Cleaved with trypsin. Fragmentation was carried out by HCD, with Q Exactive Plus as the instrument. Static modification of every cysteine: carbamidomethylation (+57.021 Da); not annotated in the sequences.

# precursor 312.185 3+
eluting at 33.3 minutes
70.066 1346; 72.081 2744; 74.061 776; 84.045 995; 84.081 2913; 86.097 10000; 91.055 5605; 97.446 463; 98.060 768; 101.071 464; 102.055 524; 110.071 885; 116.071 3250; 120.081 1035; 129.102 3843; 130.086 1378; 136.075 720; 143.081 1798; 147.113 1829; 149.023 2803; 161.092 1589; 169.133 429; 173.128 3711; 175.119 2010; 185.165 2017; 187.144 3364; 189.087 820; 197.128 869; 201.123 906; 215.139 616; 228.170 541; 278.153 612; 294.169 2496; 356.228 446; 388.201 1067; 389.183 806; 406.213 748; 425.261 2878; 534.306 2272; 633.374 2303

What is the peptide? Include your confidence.
STIVKQMK 99%

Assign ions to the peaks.
mz,ion
147.113,y1
74.061,y1++
278.153,y2
406.213,y3
534.306,y4
633.374,y5
189.087,b2
129.102,y1-H2O
130.086,y1-NH3
388.201,y3-H2O
389.183,y3-NH3
161.092,a2
356.228,internal VKQ
72.081,imm. V
84.045,imm. Q-NH3
84.081,imm. K-NH3
86.097,imm. L/I
101.071,imm. Q

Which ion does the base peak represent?
The m/z 86.097 peak is imm. L/I, meaning the immonium ion of leucine or isoleucine.

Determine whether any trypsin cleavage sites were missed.
Missed cleavages: 1; C-terminal to K5.

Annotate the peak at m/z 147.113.
The peak at m/z 147.113 belongs to y1, i.e. the last residue (K), charge 1+.